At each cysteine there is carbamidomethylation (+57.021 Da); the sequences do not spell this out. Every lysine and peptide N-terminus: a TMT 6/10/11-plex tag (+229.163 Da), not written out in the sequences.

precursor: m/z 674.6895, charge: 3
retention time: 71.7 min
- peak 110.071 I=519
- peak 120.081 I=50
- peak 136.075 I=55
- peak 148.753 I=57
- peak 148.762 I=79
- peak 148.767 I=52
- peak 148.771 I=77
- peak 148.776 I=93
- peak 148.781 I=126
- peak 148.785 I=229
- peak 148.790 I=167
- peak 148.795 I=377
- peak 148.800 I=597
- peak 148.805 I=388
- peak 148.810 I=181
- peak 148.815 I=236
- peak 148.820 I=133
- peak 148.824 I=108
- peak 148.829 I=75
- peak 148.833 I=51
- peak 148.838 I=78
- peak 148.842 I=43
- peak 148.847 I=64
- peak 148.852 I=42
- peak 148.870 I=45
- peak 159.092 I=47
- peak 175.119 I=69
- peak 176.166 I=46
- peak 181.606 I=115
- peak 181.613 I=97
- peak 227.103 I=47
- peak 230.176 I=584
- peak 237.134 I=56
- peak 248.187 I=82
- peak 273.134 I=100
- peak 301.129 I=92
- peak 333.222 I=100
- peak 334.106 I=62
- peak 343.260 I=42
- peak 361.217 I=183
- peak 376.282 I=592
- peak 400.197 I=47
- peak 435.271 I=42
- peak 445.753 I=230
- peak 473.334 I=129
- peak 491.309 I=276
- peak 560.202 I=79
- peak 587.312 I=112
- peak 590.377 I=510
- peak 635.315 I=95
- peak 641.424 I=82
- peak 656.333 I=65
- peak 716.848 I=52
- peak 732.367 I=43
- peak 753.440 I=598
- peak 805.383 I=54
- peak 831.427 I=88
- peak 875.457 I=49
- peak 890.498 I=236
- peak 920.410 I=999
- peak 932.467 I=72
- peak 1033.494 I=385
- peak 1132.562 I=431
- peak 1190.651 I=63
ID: MPESMDIVHYVDK
Estimated confidence: very high
Formula: C84[13C]8H146N18[15N]2O26S2
Backbone bonds with an ion: 10 of 12
From protein: Glutaredoxin 2 (grxB, P0AC61)
Protein positions: 59-71
Organism: Escherichia coli
Precursor neutral mass: 2021.047 Da
Stretches of unproven order: P2-E3, S4-M5
Labelled peaks:
- b6, 920.41
- y4, 753.44
- y1, 376.28
- H immonium, 110.07
- y3, 590.38
- b8, 1132.56
- b7, 1033.49
- y2, 491.31
- y5, 890.50
- y5(2+), 445.75
- b1, 361.22
- b3, 587.31
- a1, 333.22
- internal-HY-CO, 273.13
- b9(2+), 635.32
- internal-HY, 301.13
- y12(2+), 831.43
- internal-PESMD, 560.20
- b4-H2O, 656.33
- internal-SMD, 334.11
- internal-VH, 237.13
- Y immonium, 136.08
- b5, 805.38
- b10(2+), 716.85
- internal-VHY, 400.20
- internal-PE, 227.10

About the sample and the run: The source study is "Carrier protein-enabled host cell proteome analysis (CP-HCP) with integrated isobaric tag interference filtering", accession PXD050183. Taxon: Escherichia coli. The sample: strain: DH5-alpha; material: cell lysate digest; medium: LB broth. The proteins were cleaved with trypsin. Peptides were fragmented with HCD and the spectra were recorded on Orbitrap Fusion.